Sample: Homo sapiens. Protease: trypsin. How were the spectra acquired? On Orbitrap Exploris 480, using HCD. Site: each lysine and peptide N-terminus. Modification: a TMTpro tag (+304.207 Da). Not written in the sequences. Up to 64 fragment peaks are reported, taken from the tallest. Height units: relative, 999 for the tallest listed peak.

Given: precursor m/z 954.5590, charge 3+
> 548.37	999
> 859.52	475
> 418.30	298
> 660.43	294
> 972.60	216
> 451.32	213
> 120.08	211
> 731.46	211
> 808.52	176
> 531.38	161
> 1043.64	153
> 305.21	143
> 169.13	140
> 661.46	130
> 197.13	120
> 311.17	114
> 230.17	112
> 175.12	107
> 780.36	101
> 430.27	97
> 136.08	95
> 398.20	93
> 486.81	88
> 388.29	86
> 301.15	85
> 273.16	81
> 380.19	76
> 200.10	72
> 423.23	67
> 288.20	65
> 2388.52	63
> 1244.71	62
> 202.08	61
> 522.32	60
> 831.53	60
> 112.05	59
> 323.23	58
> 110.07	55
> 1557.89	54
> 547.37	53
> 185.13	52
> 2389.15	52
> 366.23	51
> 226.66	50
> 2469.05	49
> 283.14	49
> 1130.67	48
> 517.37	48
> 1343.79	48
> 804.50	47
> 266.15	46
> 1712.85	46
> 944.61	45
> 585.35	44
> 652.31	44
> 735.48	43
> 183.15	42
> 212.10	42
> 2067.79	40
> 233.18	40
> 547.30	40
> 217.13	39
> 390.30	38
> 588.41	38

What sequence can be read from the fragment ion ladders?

Precursor m/z 954.5590, charge 3+, neutral mass 2860.655 Da.

y fragments, read from the C-terminus, starting with one water and one proton (19.018):
y1 451.32: +432.30 = K(+304.21)
y2 548.37: +97.05 = P
y3 661.46: +113.09 = L/I
y4 808.52: +147.06 = F
Gap between the last y ion and the whole peptide (MH+): 2053.14 = a stretch of undetermined residues

For the b series, read from the N-terminus and start from a proton (1.007):
b1 418.30: +417.29 = L/I with the terminal +304.21
b2 531.38: +113.08 = L/I
b3 660.43: +129.05 = E
b4 731.46: +71.03 = A
b5 859.52: +128.06 = Q
b6 972.60: +113.08 = L/I
b7 1043.64: +71.04 = A
b8 1130.67: +87.03 = S
b? 1244.71: +114.04 = a gap consistent with N, or G + G
b? 1343.79: +99.08 = V
b? 1557.89: +214.10 = a mass that would fit D + V

Between the cleavages of b 1557.89 and y 808.52, by the precursor mass: 496.26 = a stretch of undetermined residues

Putting the steps together: LLEAQLAS<gap 114.04>V<gap 214.10><gap 496.26>FLPK. This is not a full sequence. Mass does not tell L from I, so L stands for either.

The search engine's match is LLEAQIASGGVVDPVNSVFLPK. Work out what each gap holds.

GG weighs 114.043, for the gap of 114.04.
VD weighs 214.095, for the gap of 214.10.
PVNSV weighs 496.265, for the gap of 496.26.
The peptide's calculated mass is 2860.656 Da.

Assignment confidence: 99%
Fragment ions: y2 (548.37); b5 (859.52); b1 (418.30); b3 (660.43); b6 (972.60); y1 (451.32); imm(F) (120.08); b4 (731.46); y4 (808.52); b2 (531.38); b7 (1043.64); whole tag (305.21); internal PV-CO (169.13); y3 (661.46); internal PV (197.13); internal PVN (311.17); internal PVNS (398.20); internal VNS (301.15); internal AQ (200.10); b10 (1244.71); internal NS (202.08); a5 (831.53); b13 (1557.89); internal IA (185.13); internal VNS-H2O (283.14); b8 (1130.67); b11 (1343.79); a6 (944.61); a1 (390.30)